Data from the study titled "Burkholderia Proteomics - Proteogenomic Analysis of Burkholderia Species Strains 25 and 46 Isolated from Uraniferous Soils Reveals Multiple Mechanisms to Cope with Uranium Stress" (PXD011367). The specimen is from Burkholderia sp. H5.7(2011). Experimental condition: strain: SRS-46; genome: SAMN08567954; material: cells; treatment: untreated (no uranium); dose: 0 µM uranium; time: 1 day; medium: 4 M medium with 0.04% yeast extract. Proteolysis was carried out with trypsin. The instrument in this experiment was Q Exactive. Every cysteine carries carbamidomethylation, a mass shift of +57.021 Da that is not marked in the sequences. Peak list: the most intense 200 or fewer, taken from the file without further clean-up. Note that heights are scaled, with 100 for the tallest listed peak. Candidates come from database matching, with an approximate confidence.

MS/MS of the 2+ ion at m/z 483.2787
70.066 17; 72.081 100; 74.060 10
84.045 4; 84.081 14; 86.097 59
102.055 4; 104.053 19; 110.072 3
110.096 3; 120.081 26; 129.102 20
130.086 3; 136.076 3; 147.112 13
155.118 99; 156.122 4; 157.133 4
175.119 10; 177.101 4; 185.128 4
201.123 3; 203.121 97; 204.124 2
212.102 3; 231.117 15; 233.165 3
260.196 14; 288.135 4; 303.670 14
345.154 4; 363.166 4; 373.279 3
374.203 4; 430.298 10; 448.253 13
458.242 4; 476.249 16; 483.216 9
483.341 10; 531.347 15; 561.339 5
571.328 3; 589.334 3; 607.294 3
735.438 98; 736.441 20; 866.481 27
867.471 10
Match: VMGFTGLLK (99%)
Precursor error: +1.3 ppm; Share of listed intensity explained: 68%; Backbone bonds with an ion: 8 of 8; Protein: Phosphopantetheine adenylyltransferase (coaD, A0A1R1J5T7); Order taken from the database: none
Annotation: y1 (147.112), y2 (260.196), y3 (373.279), y4 (430.298), y5 (531.347), y7 (735.438), y8 (866.481), b2 (231.117), b3 (288.135), y1-H2O (129.102), y1-NH3 (130.086), a2 (203.121), GFTG internal (363.166), Imm-V (72.081), Imm-T (74.060), Imm-K-NH3 (84.081), Imm-L/I (86.097), Imm-M (104.053), Imm-F (120.081), a2 13C (204.124), y7 13C (736.441)